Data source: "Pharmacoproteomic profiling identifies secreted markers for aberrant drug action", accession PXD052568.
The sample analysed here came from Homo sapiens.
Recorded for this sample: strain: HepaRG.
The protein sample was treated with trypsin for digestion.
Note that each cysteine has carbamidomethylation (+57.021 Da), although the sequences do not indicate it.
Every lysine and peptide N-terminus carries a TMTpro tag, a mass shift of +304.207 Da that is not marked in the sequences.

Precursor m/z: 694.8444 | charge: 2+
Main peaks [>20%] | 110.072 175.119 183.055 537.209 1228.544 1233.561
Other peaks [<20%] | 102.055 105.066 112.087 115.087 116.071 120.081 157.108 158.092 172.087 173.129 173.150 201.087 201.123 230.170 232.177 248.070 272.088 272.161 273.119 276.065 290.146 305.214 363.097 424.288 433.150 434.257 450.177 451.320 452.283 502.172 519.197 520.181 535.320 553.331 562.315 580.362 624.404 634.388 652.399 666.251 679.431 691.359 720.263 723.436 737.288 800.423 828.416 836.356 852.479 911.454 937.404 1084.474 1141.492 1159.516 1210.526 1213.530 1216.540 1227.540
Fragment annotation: 175.119 (y1 +R); 290.146 (y2 +D); 450.177 (y3 +C); 537.209 (y4 +S); 666.251 (y5 +E); 737.288 (y6 +A); 836.356 (y7 +V); 937.404 (y8 +T); 452.283 (b1 +F); 553.331 (b2 +T); 652.399 (b3 +V); 723.436 (b4 +A); 852.479 (b5 +E); 157.108 (y1-H2O); 158.092 (y1-NH3); 273.119 (y2-NH3); 433.150 (y3-NH3); 519.197 (y4-H2O); 520.181 (y4-NH3); 720.263 (y6-NH3); 535.320 (b2-H2O); 634.388 (b3-H2O); 424.288 (a1); 624.404 (a3); 173.129 (TV-CO internal); 201.087 (AE internal); 201.123 (TV internal); 248.070 (SC internal); 272.161 (TVA internal); 276.065 (CD internal); 363.097 (SCD internal); 102.055 (Imm-E); 112.087 (Imm-R-NH3); 120.081 (Imm-F); 305.214 (cleaved tag)
Candidate sequences:
1. FTVAESCDR: 99%
Modifications: only the fixed ones
Elemental formula: C52[13C]7H94N14[15N]2O20S
Bond coverage: 8 of 8
Source protein: Transducin-like enhancer protein 3 (TLE3, Q04726)
Species: Homo sapiens
Order taken from the database: none